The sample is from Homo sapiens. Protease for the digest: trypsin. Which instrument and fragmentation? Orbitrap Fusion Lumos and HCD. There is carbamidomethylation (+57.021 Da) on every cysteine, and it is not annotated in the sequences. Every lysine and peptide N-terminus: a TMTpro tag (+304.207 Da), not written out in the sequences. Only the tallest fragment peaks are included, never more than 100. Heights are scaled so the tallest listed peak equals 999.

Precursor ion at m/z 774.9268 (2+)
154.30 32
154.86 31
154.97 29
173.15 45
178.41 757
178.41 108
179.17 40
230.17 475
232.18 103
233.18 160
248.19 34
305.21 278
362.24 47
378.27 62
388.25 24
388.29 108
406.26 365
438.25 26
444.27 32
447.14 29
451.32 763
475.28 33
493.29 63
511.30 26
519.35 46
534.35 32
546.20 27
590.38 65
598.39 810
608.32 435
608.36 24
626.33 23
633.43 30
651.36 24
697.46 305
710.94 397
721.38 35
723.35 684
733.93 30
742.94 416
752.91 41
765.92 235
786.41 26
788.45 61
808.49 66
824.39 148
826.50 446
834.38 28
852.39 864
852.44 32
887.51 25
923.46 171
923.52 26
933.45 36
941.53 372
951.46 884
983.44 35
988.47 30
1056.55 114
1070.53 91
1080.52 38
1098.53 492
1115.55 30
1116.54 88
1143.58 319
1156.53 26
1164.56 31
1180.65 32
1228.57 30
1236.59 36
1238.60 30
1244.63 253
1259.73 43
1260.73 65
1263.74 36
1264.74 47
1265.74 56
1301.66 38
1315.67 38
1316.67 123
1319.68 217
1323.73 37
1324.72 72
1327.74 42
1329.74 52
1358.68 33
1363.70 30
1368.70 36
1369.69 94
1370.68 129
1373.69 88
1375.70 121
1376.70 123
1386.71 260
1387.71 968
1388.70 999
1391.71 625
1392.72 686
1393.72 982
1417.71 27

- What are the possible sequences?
  TSDDEVFK 99%

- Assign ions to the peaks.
  cleaved tag (305.21), a1 (378.27), b1 (406.26), int. SDDE (447.14), y1 (451.32), b2-H2O (475.28), b2 (493.29), y2 (598.39), b3 (608.32), y3 (697.46), b4 (723.35), prec-H2O++ (765.92), y4-H2O (808.49), a5 (824.39), y4 (826.50), b5-H2O (834.38), b5 (852.39), a6 (923.46), y5-H2O (923.52), b6-H2O (933.45), y5 (941.53), b6 (951.46), y6 (1056.55), a7 (1070.53), b7-H2O (1080.52), b7 (1098.53), y7 (1143.58)

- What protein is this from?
  Carboxypeptidase D (CPD, O75976), residues 282 to 289.

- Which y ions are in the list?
  y1, y2, y3, y4, y5, y6 and y7.

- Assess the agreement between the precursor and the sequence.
  The error is +4.0 ppm relative to the theoretical m/z of 774.9237.